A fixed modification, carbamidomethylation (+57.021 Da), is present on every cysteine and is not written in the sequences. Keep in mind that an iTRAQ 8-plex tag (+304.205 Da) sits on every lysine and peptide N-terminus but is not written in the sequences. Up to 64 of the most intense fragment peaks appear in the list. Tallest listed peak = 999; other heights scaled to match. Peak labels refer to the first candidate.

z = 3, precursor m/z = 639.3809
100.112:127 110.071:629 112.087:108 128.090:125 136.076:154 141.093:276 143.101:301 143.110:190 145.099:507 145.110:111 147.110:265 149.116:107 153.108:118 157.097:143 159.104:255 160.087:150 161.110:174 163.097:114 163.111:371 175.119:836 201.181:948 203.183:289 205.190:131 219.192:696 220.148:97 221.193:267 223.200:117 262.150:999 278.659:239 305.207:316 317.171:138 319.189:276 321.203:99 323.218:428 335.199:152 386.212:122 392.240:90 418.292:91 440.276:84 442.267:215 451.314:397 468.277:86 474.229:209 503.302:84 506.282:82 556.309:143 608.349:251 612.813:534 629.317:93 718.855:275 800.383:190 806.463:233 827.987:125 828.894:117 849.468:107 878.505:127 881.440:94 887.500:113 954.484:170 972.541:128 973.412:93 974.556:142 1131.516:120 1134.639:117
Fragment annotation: y1 at 175.119, y2 at 262.150, y4 at 474.229, y6++ at 503.302, y7 at 1134.639, b1 at 442.267, b2 at 556.309, b2++ at 278.659, b3++ at 335.199, b9++ at 827.987, immonium H at 110.071, immonium R-NH3 at 112.087
Best hit: HNLIEVKPDSR
ID confidence: 99%
Modified residues: only the fixed ones; Calculated monoisotopic mass: 1915.1101 Da; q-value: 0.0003

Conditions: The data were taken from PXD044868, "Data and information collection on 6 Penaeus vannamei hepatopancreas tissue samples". Sample organism: Penaeus vannamei. Experimental condition: material: hepatopancreas; treatment: white spot syndrome virus infection; time: 12 h post infection. Protease used: trypsin. The instrument in this experiment was Q Exactive HF.